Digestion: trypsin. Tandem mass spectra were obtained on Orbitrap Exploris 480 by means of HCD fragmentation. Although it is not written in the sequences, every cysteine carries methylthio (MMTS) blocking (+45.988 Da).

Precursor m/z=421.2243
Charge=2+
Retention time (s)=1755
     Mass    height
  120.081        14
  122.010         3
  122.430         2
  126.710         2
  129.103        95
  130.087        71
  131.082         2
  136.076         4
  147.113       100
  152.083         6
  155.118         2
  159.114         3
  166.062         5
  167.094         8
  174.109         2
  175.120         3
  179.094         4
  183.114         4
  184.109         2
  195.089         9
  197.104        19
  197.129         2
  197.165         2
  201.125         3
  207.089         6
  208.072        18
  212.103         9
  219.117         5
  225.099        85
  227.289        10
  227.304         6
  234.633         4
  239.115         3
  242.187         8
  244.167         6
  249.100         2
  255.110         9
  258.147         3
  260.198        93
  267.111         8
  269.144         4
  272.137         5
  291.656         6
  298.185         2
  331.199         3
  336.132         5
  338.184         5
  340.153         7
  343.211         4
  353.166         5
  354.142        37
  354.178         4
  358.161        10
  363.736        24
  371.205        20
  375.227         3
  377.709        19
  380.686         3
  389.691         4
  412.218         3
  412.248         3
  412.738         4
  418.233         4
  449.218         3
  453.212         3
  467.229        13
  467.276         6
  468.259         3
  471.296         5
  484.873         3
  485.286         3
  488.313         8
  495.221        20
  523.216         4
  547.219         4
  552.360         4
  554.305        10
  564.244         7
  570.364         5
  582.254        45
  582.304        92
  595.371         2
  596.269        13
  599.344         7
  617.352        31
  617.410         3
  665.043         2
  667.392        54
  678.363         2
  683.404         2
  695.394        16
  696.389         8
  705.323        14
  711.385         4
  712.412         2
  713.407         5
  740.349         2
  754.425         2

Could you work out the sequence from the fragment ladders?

Precursor at m/z 421.2243 and 2+, hence neutral mass 840.434 Da.

Starting from water plus a proton (19.018), the y series reads from the C-terminus:
y1 147.113: +128.095 = K
y2 260.198: +113.085 = L/I
y3 375.227: +115.029 = D
y4 488.313: +113.086 = L/I
y5 617.352: +129.039 = E
Whole peptide (MH+) minus the last y ion: 224.09 = a mass that would fit H + S

From a start of one proton (1.007), the b ions read from the N-terminal end:
b2 225.099: +224.092 = a mass that would fit H + S
b3 354.142: +129.043 = E
b4 467.229: +113.087 = L/I
b5 582.254: +115.025 = D
The gap from the last b ion to the whole peptide (MH+, less water) is 241.18, which corresponds to a mass that would fit K + L/I

These singly charged ions give only part of the sequence: {224.092}ELDLK. Leu and Ile weigh the same, so both are written L.

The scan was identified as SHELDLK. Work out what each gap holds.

224.092 Da is SH, whose residues add up to 224.091.
Calculated mass 840.434 Da; observed 840.434 Da.

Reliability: 99%
Assignments:
129.103: y_1-18
130.087: y_1-17
147.113: y_1
197.104: a_2
207.089: b_2-18
225.099: b_2
239.115: internal-HE-28
242.187: y_2-18
249.100: internal-HE-18
260.198: y_2
267.111: internal-HE
336.132: b_3-18
340.153: internal-ELD-18
354.142: b_3
358.161: internal-ELD
375.227: y_3
377.709: y_6^2
412.218: parent-18^2
449.218: b_4-18
467.229: b_4
488.313: y_4
495.221: internal-HELD
564.244: b_5-18
582.254: b_5
599.344: y_5-18
617.352: y_5